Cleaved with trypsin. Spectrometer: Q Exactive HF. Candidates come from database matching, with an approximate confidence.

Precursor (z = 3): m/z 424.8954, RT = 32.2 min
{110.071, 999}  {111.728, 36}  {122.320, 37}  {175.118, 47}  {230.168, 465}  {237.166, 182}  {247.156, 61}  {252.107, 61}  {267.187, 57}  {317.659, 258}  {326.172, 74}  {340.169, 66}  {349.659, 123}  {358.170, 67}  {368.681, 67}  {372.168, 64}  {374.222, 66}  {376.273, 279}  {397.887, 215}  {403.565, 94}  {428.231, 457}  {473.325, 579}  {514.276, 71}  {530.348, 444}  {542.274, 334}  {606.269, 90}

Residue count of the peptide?
7 amino acid residues.

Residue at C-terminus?
K, that is, lysine.

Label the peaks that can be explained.
| m/z | ion |
|---|---|
| 376.273 | y(1)+ |
| 473.325 | y(2)+ |
| 237.166 | y(2)++ |
| 530.348 | y(3)+ |
| 606.269 | b(3)+ |
| 372.168 | b(4)++ |
| 428.231 | b(2)-CH4SO+ |
| 542.274 | b(3)-CH4SO+ |
| 252.107 | int. NH |
| 110.071 | immonium H |
| 230.168 | whole tag |

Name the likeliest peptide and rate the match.
1) (tmt)-M(ox)DNHGPK(tmt), secure

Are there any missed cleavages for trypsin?
Missed cleavages: none.

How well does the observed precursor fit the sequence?
That is an error of -4.3 ppm, since the calculated m/z is 424.8972.

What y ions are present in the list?
y1, y2 and y3.